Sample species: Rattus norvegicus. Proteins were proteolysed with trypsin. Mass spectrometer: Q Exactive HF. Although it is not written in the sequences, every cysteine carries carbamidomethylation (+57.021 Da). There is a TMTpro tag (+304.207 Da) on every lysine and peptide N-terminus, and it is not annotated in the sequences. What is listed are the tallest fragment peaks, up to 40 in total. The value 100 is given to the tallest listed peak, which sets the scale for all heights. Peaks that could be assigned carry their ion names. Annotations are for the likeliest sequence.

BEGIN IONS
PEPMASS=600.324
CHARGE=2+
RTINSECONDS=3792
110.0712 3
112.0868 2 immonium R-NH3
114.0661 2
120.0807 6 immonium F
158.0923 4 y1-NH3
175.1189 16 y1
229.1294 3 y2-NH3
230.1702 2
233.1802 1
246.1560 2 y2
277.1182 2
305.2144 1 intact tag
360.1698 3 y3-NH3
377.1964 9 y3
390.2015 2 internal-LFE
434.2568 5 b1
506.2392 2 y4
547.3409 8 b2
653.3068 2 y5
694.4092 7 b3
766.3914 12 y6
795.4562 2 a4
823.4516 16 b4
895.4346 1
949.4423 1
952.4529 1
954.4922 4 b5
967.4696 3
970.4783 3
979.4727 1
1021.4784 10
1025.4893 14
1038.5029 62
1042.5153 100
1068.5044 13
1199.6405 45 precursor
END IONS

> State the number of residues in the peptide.
7 residues long.

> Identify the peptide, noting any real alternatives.
1. ELFEMAR	high

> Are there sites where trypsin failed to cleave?
Missed sites: 0.

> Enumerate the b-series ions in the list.
b1, b2, b3, b4 and b5.